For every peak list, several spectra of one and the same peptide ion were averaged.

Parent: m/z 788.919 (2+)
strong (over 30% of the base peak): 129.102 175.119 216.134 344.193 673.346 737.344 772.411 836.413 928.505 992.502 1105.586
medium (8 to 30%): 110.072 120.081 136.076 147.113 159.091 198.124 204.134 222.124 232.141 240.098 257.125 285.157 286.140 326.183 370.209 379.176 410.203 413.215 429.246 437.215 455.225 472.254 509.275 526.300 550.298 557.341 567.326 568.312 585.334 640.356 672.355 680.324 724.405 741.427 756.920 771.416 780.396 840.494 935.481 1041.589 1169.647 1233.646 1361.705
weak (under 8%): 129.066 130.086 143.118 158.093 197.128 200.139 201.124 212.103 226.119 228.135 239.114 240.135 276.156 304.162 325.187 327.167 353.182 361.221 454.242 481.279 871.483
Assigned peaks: y1 = 175.12, y2 = 232.14, y3 = 379.18, y6 = 680.32, y7 = 737.34, y8 = 836.41, y9 = 935.48, y10 = 992.50, y11 = 1105.59, y12 = 1233.65, y13 = 1361.71, b2 = 216.13, b3 = 344.19, b4 = 472.25, b5 = 585.33, b7 = 741.43, b8 = 840.49, b11++ = 550.30, b13++ = 673.35, y1-NH3 = 158.09, y8-CH4SO = 772.41, y9-CH4SO = 871.48, y10-CH4SO = 928.51, y11-CH4SO = 1041.59, y12-CH4SO = 1169.65, b2-H2O = 198.12, b3-H2O = 326.18, b3-NH3 = 327.17, b4-H2O = 454.24, b4-NH3 = 455.23, b5-H2O = 567.33, b5-NH3 = 568.31, b7-NH3 = 724.41, a5 = 557.34, parent-CH4SO++ = 756.92, internal QQ = 257.13, internal QQI = 370.21
Putative peptide: SKQQIGVVGMAVM(ox)GR
Confidence: 0.95
Elemental formula: C65H117N21O20S2 | Calculated monoisotopic mass: 1575.8225 Da | Intensity explained: 68% | Cleavages seen: 12 of 14 | Source protein: 6-phosphogluconate dehydrogenase, decarboxylating (gnd, P00350) | Species: Escherichia coli | Order not shown by the fragments: S1-K2, M10-A11

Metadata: The sample material stems from Escherichia coli. Precursors were fragmented using HCD.